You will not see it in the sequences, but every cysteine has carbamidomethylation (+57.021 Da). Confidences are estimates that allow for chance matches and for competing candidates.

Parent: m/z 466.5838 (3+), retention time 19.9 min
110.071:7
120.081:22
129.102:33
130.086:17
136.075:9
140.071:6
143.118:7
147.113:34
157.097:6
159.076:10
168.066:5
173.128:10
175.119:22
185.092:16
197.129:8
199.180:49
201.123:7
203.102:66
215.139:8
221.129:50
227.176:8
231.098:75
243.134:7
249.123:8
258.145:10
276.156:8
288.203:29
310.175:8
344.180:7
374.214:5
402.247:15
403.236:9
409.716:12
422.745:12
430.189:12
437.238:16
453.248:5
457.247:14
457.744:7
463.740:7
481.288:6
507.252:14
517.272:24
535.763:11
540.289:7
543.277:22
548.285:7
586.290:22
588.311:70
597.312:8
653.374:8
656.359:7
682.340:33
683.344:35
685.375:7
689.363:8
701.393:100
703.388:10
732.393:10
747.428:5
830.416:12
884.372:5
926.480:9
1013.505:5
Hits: {"LITGSGSELHDLR": "99%"}
Calculated monoisotopic mass: 1396.7310 Da
Explained intensity: 19%
Organism: Scophthalmus maximus
Peak identities: {"imm(H)": 110.071, "y1": 175.119, "a2": 199.180, "b2": 227.176, "y2": 288.203, "y3": 403.236, "y8++": 463.740, "y9++": 507.252, "y10++": 535.763, "y4": 540.289, "y11++": 586.290, "y5": 653.374, "y8": 926.480, "y9": 1013.505}

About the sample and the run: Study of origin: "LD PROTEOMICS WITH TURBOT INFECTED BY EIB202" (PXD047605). The biological material was derived from Scophthalmus maximus. Sample details: material: liver lipid droplets; time: 48 hours post-injection; treatment: PBS injection (control). Cleavage enzyme: trypsin. Mass spectrometer Q Exactive HF, fragmentation HCD.